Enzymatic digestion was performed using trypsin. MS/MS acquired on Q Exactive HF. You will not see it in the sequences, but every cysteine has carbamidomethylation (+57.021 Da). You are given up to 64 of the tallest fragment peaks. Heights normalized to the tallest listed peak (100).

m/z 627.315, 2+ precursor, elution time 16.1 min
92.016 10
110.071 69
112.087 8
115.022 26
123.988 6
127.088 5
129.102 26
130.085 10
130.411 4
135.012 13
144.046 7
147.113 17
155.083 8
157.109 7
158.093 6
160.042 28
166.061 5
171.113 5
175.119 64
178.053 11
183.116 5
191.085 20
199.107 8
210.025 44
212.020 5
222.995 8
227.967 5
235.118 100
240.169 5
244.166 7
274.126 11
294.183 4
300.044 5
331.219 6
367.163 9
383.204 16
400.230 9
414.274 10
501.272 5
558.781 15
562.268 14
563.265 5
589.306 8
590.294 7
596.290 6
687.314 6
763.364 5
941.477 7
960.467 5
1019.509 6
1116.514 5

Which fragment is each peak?
m/z 235.12: b2
m/z 110.07: immonium H
m/z 175.12: y1
m/z 558.78: y9^2
m/z 112.09: immonium R-NH3
m/z 589.31: y4
m/z 157.11: y1-H2O
m/z 331.22: y2
m/z 158.09: y1-NH3
m/z 1019.51: y8

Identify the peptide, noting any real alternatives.
HPTITDEERR (prob. 0.99)

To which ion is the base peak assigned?
m/z 235.118 is identified as b2, representing the first 2 residues (HP), charge 1+.

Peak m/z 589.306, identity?
m/z 589.306 is y4: the last 4 residues (EERR), charge 1+.

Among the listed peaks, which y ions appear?
y1, y2, y4, y8 and y9.